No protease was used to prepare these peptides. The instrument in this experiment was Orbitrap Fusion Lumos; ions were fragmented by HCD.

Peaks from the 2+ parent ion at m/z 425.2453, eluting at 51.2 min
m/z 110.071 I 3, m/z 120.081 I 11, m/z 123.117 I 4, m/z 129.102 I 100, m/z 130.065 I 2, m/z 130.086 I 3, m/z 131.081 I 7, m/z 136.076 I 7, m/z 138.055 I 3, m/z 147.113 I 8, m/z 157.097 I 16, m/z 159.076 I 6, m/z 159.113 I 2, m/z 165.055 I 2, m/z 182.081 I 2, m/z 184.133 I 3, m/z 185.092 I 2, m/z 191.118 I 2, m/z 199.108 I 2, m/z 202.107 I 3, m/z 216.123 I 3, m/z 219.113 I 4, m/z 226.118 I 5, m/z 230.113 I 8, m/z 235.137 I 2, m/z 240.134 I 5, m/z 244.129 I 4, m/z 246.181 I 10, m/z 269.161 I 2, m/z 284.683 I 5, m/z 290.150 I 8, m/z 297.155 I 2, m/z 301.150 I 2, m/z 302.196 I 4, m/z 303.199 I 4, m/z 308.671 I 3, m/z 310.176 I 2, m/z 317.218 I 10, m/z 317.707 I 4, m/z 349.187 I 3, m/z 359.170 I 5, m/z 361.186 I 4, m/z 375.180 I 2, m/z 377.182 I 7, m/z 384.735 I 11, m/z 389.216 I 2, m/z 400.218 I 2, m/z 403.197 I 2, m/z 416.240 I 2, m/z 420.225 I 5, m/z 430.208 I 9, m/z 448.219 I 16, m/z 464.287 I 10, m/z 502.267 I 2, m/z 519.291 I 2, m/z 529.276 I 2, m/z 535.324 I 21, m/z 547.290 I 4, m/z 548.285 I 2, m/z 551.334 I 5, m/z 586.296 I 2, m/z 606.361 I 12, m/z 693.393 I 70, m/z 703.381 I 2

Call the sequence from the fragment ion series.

The precursor sits at m/z 425.2453 with charge 2+, so the neutral mass is 848.476 Da.

y ions, from the C-terminus, starting at water plus a proton (19.018):
y1 147.113: +128.095 = K
y2 246.181: +99.068 = V
y3 317.218: +71.037 = A
y4 464.287: +147.069 = F
y5 535.324: +71.037 = A
y6 606.361: +71.037 = A
y7 693.393: +87.032 = S
Between the last y ion and the whole peptide (MH+): 156.09 = a gap, perhaps R, or G + V

Stepping through the b ions from the N-terminus, beginning from a proton (1.007):
b? 157.097: +156.090 = a gap, perhaps R, or G + V
b? 244.129: +87.032 = S
b? 703.381: +459.252 = a gap (residues unknown)
Interval from the last b ion to the full peptide (MH+ less H2O): 128.09 = K

Partial sequence: [gap 156.090]SAAFAVK.

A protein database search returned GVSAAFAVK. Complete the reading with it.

GV accounts for the 156.090 gap (calc. 156.090).
The peptide's calculated mass is 848.476 Da.

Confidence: very high, 99%
What each peak is: 120.081 [Imm-F]; 129.102 [a2]; 130.086 [y1-NH3]; 131.081 [internal SA-CO]; 147.113 [y1]; 157.097 [b2]; 159.076 [internal SA]; 191.118 [internal AF-CO]; 219.113 [internal AF]; 226.118 [b3-H2O]; 230.113 [internal SAA]; 244.129 [b3]; 246.181 [y2]; 290.150 [internal AAF]; 297.155 [b4-H2O]; 317.218 [y3]; 361.186 [internal AAFA]; 377.182 [internal SAAF]; 389.216 [internal AFAV]; 416.240 [parent-H2O++]; 464.287 [y4]; 535.324 [y5]; 586.296 [b7-H2O]; 606.361 [y6]; 693.393 [y7]; 703.381 [b8]